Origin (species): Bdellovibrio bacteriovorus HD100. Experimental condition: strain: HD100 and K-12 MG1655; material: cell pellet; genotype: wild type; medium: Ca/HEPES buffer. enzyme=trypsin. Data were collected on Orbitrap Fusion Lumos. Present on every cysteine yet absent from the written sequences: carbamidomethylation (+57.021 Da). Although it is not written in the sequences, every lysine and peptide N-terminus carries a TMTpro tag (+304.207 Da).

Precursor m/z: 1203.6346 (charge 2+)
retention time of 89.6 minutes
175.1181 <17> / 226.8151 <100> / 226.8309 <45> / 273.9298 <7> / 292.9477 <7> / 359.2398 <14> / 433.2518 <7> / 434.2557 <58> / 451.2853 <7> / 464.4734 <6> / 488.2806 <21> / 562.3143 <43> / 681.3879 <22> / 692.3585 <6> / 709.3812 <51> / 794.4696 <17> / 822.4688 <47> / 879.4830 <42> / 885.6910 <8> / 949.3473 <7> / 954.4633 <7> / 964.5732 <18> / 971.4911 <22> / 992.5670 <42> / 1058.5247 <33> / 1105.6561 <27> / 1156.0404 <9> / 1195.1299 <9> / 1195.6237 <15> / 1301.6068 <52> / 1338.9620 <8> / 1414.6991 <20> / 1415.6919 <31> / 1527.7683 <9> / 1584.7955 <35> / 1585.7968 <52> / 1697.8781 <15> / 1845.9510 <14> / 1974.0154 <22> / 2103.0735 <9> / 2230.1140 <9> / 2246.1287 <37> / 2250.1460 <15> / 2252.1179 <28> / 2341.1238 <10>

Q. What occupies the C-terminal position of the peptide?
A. Arginine, R.

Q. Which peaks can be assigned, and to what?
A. 175.1181 y_1; 359.2398 y_3; 488.2806 y_4; 971.4911 y_8; 1058.5247 y_9; 1301.6068 y_12; 1414.6991 y_13; 1527.7683 y_14; 1584.7955 y_15; 1697.8781 y_16; 434.2557 b_1; 562.3143 b_2; 709.3812 b_3; 822.4688 b_4; 879.4830 b_5; 992.5670 b_6; 1105.6561 b_7; 954.4633 y_8-17; 692.3585 b_3-17; 681.3879 a_3; 794.4696 a_4; 964.5732 a_6; 1195.1299 p-17^2; 1195.6237 p-17^2 isotope; 1415.6919 y_13 isotope; 1585.7968 y_15 isotope

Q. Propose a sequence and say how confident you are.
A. EQFLGLIGGESPAWEEALR, 99%

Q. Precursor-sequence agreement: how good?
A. Error in ppm: -0.2 (calculated m/z 1203.6349).

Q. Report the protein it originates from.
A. Flagellar motor switch protein FliG C-terminal domain-containing protein (B9G79_14110, A0A1Z3NB04), residues 29 to 47.